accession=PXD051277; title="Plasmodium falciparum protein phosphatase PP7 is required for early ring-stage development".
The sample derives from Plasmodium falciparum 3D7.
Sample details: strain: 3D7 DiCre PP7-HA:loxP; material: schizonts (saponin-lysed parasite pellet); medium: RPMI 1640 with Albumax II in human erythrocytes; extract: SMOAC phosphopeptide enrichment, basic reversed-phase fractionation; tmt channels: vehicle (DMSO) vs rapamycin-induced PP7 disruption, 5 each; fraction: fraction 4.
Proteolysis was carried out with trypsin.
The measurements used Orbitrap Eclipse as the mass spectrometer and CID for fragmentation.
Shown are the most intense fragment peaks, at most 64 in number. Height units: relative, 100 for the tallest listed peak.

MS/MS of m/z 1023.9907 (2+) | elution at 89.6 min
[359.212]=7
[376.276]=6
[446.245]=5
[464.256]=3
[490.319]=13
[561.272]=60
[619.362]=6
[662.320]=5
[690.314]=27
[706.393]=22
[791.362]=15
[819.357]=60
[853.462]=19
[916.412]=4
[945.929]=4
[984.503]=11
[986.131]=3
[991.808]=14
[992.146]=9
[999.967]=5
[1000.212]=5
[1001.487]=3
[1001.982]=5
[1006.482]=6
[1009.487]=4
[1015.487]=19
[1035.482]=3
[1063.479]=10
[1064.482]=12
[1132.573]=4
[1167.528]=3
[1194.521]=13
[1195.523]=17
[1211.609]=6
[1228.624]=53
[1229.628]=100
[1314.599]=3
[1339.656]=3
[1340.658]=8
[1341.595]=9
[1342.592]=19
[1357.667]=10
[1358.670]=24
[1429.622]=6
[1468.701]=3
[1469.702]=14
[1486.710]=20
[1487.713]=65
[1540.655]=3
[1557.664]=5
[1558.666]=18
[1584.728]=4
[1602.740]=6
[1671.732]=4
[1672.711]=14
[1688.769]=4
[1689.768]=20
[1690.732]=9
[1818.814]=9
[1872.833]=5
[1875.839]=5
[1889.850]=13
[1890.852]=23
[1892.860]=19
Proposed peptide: (tmt)-ESDEEPFMFSENK(tmt), 0.99
Calculated monoisotopic mass: 2045.9658 Da | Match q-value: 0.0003 | Source protein: Rhoptry-associated protein 1 (PF3D7_1410400, Q8ILZ1) | Position in protein: 268-280 | Neutral mass: 2045.967 Da
Annotated peaks:
- y1+ +K(tmt), 376.276
- y2+ +N, 490.319
- y3+ +E, 619.362
- y4+ +S, 706.393
- y5+ +F, 853.462
- y6+ +M, 984.503
- y8+ +PF, 1228.624
- y9+ +E, 1357.667
- y10+ +E, 1486.710
- y12+ +SD, 1688.769
- b1+ +(tmt)-E, 359.212
- b2+ +S, 446.245
- b3+ +D, 561.272
- b4+ +E, 690.314
- b5+ +E, 819.357
- b6+ +P, 916.412
- b7+ +F, 1063.479
- b8+ +M, 1194.521
- b9+ +F, 1341.595
- b11+ +SE, 1557.664
- y9-H2O+, 1339.656
- y10-H2O+, 1468.701
- a4+, 662.320
- a5+, 791.362
- a7+, 1035.482
- b7+ iso1, 1064.482
- b8+ iso1, 1195.523